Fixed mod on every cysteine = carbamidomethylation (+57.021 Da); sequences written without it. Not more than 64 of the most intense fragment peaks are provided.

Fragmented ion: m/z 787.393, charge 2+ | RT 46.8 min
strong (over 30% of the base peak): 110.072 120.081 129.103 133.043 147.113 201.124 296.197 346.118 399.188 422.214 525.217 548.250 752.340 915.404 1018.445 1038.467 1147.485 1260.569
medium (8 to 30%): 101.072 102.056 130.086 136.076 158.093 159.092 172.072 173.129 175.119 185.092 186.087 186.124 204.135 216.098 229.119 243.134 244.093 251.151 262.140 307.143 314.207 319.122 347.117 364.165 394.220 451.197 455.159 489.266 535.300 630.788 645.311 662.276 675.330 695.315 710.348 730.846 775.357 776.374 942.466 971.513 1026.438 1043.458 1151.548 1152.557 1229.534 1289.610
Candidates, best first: {"ISILENEIHSMCK": 0.99}
PTMs: only the fixed ones; Elemental formula: C66H112N18O22S2; Monoisotopic mass: 1572.7640 Da; Intensity explained: 41%; Backbone bonds with an ion: 10 of 12; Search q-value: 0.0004; Order not shown by the fragments: N6-E7, S10-M11
Marked peaks: {"y1": 147.11, "y2": 307.14, "y4": 525.22, "y5": 662.28, "y6": 775.36, "y8": 1018.45, "y9": 1147.49, "y10": 1260.57, "y10(2+)": 630.79, "y12(2+)": 730.85, "b2": 201.12, "b3": 314.21, "y1-H2O": 129.10, "y1-NH3": 130.09, "b3-H2O": 296.20, "a2": 173.13, "immonium E": 102.06, "immonium H": 110.07, "immonium C(cam)": 133.04}
Probable co-eluting peptide: NACWQYGFPSCGK [z=2] - b2 186.09, y2 204.14, b3 346.12, y3 364.17, y4 451.20, y5 548.25, y6 695.32, y7 752.34, y8 915.40, y9 1043.46, y10 1229.53

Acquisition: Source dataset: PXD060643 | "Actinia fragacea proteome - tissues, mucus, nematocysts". Sample from Actinia fragacea. Experimental condition: extract: SDT buffer protein extract, trypsin digest. The digest was prepared with trypsin. The mass spectrometer used was Q Exactive HF, with HCD as the fragmentation method.